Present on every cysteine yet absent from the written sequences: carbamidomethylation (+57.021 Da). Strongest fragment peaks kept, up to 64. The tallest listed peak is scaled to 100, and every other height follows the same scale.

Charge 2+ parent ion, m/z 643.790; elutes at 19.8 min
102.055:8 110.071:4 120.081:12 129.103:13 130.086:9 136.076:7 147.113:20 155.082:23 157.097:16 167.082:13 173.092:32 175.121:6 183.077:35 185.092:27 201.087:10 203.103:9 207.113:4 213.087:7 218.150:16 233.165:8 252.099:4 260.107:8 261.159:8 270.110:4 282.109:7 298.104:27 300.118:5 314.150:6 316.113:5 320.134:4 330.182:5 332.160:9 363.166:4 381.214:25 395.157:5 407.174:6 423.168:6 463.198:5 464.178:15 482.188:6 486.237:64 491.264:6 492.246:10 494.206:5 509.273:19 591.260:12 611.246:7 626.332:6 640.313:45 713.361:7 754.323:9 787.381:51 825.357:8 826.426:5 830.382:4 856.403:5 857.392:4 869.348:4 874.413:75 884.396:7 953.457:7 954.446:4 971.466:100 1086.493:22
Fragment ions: 102.055: a1 | 120.081: imm. F | 129.103: y1-H2O | 130.086: y1-NH3 | 136.076: imm. Y | 147.113: y1 | 157.097: int. PS-CO | 167.082: int. PS-H2O | 173.092: a2 | 183.077: b2-H2O | 185.092: int. PS | 201.087: b2 | 213.087: int. DP | 218.150: y2 | 260.107: int. MQ | 282.109: int. DPS-H2O | 298.104: b3-H2O | 300.118: int. DPS | 314.150: int. PSF-H2O | 316.113: b3 | 332.160: int. PSF | 363.166: int. QYA | 381.214: y3 | 395.157: b4-H2O | 407.174: int. FMQ | 423.168: int. MQY | 463.198: int. PSFM | 482.188: b5-H2O | 486.237: y8 2+ | 491.264: y4-H2O | 492.246: y4-NH3 | 494.206: int. SFMQ | 509.273: y4 | 591.260: int. PSFMQ | 640.313: y5 | 754.323: int. PSFMQY | 787.381: y6 | 856.403: y7-H2O | 857.392: y7-NH3 | 874.413: y7 | 953.457: y8-H2O | 954.446: y8-NH3 | 971.466: y8 | 1086.493: y9
Sequence: EADPSFMQYAK, confident
Matched intensity: 85%
Cleavages seen: 9 of 10
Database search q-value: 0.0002
Protein's organism: Vibrio cholerae
Residues the ladder does not order: E1-A2

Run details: The sample was prepared from Vibrio cholerae O1 biovar El Tor str. N16961. Protease for the digest: trypsin. The mass spectrometer used for acquisition was Orbitrap Fusion Lumos.